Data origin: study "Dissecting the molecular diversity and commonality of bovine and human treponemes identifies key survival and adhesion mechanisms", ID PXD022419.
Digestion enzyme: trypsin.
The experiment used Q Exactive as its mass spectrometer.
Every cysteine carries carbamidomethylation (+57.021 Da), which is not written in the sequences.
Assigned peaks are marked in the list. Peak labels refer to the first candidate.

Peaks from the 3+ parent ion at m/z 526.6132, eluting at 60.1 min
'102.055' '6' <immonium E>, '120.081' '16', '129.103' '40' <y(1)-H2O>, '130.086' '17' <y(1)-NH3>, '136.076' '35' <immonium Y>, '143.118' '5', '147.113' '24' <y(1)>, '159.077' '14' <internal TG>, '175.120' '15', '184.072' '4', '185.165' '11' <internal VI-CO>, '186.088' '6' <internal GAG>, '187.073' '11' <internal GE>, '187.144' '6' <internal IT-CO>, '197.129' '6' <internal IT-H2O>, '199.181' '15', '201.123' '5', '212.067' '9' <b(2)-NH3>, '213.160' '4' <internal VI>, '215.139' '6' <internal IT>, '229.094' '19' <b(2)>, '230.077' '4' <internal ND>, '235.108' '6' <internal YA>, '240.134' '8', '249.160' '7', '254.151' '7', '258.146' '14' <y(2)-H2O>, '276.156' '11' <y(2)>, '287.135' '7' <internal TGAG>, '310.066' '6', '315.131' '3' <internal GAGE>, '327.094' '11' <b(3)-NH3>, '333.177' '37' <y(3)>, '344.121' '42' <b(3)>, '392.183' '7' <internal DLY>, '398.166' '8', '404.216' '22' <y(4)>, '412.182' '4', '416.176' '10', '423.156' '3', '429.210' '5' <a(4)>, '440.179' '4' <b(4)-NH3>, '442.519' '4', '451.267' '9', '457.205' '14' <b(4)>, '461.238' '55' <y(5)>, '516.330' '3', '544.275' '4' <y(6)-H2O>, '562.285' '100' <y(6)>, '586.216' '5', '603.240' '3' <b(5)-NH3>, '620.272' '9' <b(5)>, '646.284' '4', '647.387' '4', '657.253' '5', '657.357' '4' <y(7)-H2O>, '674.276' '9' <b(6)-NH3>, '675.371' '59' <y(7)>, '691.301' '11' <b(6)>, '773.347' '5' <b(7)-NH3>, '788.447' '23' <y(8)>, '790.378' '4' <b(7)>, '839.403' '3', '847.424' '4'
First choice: NNDLYAVIITGAGEK - confident
Molecular formula: C69H112N18O24
Monoisotopic mass: 1576.8097 Da
Precursor error: +5.1 ppm
Backbone bonds with an ion: 13 of 14
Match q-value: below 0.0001
Protein match: 3-hydroxybutyryl-CoA dehydratase (crt, A0A0B7GTK2)
Position in protein: 44-58
Measured neutral mass: 1576.818 Da
Order taken from the database: none